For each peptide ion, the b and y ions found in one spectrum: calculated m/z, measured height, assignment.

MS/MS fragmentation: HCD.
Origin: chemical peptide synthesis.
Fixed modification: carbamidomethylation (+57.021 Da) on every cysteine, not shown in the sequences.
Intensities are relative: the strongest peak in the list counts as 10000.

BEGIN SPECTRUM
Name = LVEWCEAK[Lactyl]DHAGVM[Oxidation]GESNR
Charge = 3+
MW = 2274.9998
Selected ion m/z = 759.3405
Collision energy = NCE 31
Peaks
[175.1190,1996] y1
[213.1598,10000] b2
[289.1619,1134] y2
[342.2024,3296] b3
[376.1939,1595] y3
[505.2365,296] y4
[528.2817,792] b4
[537.2433,1186] y10++
[562.2579,1650] y5
[594.7567,563] y11++
[688.3123,699] b5
[694.8148,404] y12++
[709.2933,1415] y6
[730.3334,4375] y13++
[784.3641,142] b13++
[794.8546,2625] y14++
[808.3618,346] y7
[857.8818,386] b14++
[865.3832,3616] y8
[936.4203,4409] y9
[1073.4792,992] y10
[1188.5062,643] y11
[1388.6223,415] y12
[1459.6594,105] y13
[1588.7020,139] y14
END SPECTRUM

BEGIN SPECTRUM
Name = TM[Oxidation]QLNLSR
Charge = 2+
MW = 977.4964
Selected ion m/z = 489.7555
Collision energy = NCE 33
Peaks
[175.1190,2156] y1
[249.0903,2426] b2
[262.1510,1293] y2
[375.2350,1134] y3
[377.1489,812] b3
[439.2317,263] y7++
[489.2780,3936] y4
[490.2330,153] b4
[602.3621,4814] y5
[730.4206,10000] y6
[877.4560,349] y7
END SPECTRUM

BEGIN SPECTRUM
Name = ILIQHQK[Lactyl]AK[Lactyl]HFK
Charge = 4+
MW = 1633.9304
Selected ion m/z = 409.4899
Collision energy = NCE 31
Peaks
[147.1128,4084] y1
[216.1237,953] y3++
[227.1754,3357] b2
[294.1812,3506] y2
[340.2595,38] b3
[351.7003,275] y5++
[389.8805,1964] y8+++
[402.2398,472] b9+++
[431.2401,1885] y3
[432.5667,599] y9+++
[451.7584,673] y6++
[470.2614,6167] y10+++
[507.9561,3203] y11+++
[515.7877,1276] y7++
[584.3171,10000] y8++
[605.3770,39] b5
[648.3464,4116] y9++
[702.3933,2559] y5
[704.8884,5166] y10++
[902.5094,1128] y6
[1030.5680,1742] y7
[1167.6270,709] y8
END SPECTRUM

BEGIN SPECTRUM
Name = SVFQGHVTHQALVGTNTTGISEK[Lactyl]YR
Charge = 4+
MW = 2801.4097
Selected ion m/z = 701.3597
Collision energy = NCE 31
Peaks
[175.1190,2177] y1
[187.1077,912] b2
[334.1761,531] b3
[338.1823,1190] y2
[377.6901,468] y5++
[378.1954,169] b7++
[434.2322,276] y6++
[462.2347,37] b4
[497.2487,484] b9++
[513.2667,83] y8++
[538.2984,1714] y3
[561.2780,870] b10++
[596.7965,1721] b11++
[653.3386,2050] b12++
[656.3151,550] b6
[667.3409,2971] y4
[671.3359,161] y11++
[683.3517,1530] y18+++
[702.8727,3267] b13++
[731.3835,2020] b14++
[749.3808,300] y13++
[754.3730,10000] y5
[755.3835,3496] b7
[781.9073,310] b15++
[838.9288,124] b16++
[867.4570,1824] y6
[889.4526,874] b17++
[924.4785,5259] y7
[939.9765,239] b18++
[968.4872,651] b19++
[1025.5262,1031] y8
[1121.5487,56] b10
[1192.5858,331] b11
[1305.6698,164] b12
[1314.6562,246] b24++
[1497.7544,99] y13
END SPECTRUM

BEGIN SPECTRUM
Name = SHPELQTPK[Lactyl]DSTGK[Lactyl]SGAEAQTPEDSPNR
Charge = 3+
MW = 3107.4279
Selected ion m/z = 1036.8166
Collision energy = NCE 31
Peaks
[175.1190,407] y1
[289.1619,218] y2
[386.2146,500] y3
[451.1936,1553] b4
[473.2467,2299] y4
[564.2776,156] b5
[588.2736,822] y5
[692.3362,1882] b6
[793.3839,3594] b7
[814.3690,10000] y7
[890.4366,403] b8
[915.4166,4236] y8
[997.9687,1189] b18++
[1043.4752,2708] y9
[1090.5527,645] b9
[1114.5123,1772] y10
[1196.5668,446] b22++
[1243.5549,1156] y11
[1737.8290,720] b15
END SPECTRUM

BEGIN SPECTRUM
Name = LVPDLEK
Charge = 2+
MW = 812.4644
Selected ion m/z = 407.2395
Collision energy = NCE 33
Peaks
[147.1128,4844] y1
[213.1598,1927] b2
[276.1554,2499] y2
[301.1632,3911] y5++
[310.2125,142] b3
[389.2395,4187] y3
[504.2664,3362] y4
[601.3192,10000] y5
[700.3876,339] y6
END SPECTRUM

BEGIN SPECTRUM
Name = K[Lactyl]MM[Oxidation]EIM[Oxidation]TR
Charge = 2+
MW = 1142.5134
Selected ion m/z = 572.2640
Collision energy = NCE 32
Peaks
[175.1190,7905] y1
[276.1666,2712] y2
[332.1638,7256] b2
[333.1680,1833] y5++
[423.2020,4932] y3
[472.2059,2098] y7++
[479.1992,2383] b3
[485.2081,111] b7++
[536.2861,2913] y4
[608.2418,1273] b4
[665.3287,5239] y5
[721.3259,1053] b5
[812.3641,10000] y6
[943.4046,4255] y7
END SPECTRUM

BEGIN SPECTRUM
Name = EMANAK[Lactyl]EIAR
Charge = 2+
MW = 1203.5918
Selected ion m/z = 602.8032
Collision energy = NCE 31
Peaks
[175.1190,10000] y1
[246.1561,3267] y2
[261.0904,1968] b2
[332.1275,273] b3
[359.2401,4978] y3
[472.7616,253] y8++
[488.2827,6562] y4
[515.7473,643] b9++
[517.2075,488] b5
[688.3988,6929] y5
[759.4359,4670] y6
[873.4789,5454] y7
[944.5160,6973] y8
[959.4503,99] b8
[1075.5564,408] y9
END SPECTRUM

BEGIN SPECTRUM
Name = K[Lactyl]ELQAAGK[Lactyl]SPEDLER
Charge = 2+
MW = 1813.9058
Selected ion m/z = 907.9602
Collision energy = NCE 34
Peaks
[175.1190,2815] y1
[304.1616,413] y2
[330.1660,6333] b2
[417.2456,3433] y3
[443.2500,4404] b3
[532.2725,1154] y4
[571.3086,1011] b4
[642.3457,863] b5
[713.3828,449] b6
[758.3679,4187] y6
[770.4043,279] b7
[845.4000,6543] y7
[1045.5160,1641] y8
[1102.5375,10000] y9
[1173.5746,7915] y10
[1244.6117,8096] y11
[1372.6703,3091] y12
[1485.7544,2854] y13
[1614.7970,701] y14
END SPECTRUM

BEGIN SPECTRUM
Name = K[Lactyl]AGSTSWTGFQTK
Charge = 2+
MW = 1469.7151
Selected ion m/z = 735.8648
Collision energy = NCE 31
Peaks
[147.1128,2681] y1
[248.1605,2192] y2
[272.1605,8682] b2
[329.1819,4419] b3
[341.1819,394] y6++
[376.2191,1788] y3
[416.2140,710] b4
[434.2216,219] y7++
[517.2617,1075] b5
[523.2875,1078] y4
[580.3090,2791] y5
[612.2882,974] b11++
[681.3566,3384] y6
[867.4359,1818] y7
[891.4207,77] b8
[954.4680,4121] y8
[1055.5156,4089] y9
[1142.5476,1619] y10
[1199.5691,10000] y11
[1270.6062,3662] y12
END SPECTRUM

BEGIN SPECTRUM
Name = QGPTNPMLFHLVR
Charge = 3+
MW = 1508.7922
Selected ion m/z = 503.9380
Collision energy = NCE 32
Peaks
[175.1190,10000] y1
[186.0873,925] b2
[262.6688,656] y4++
[274.1874,762] y2
[283.1401,247] b3
[336.2030,371] y5++
[387.2714,1183] y3
[392.7451,530] y6++
[498.2307,56] b5
[506.7917,2786] y8++
[524.3303,1440] y4
[563.8131,445] y9++
[614.3370,1039] y10++
[662.8633,1359] y11++
[671.3987,2522] y5
[691.3741,660] y12++
[784.4828,2091] y6
[839.4080,67] b8
[915.5233,613] y7
[1012.5760,1152] y8
END SPECTRUM

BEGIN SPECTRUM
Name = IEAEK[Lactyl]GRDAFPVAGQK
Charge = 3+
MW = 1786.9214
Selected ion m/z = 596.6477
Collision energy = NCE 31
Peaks
[147.1128,10000] y1
[202.1186,648] y4++
[243.1339,4155] b2
[275.1714,172] y2
[314.1711,1114] b3
[332.1928,2354] y3
[403.2299,1752] y4
[466.7455,173] y9++
[502.2984,788] y5
[573.3067,1112] y11++
[599.3511,3906] y6
[643.3297,1558] b5
[673.3647,2822] y12++
[737.8860,1946] y13++
[746.4196,853] y7
[773.4046,7988] y14++
[817.4567,58] y8
[837.9259,4104] y15++
[932.4836,255] y9
[971.4792,513] b8
[1042.5164,696] b9
[1189.5848,388] b10
END SPECTRUM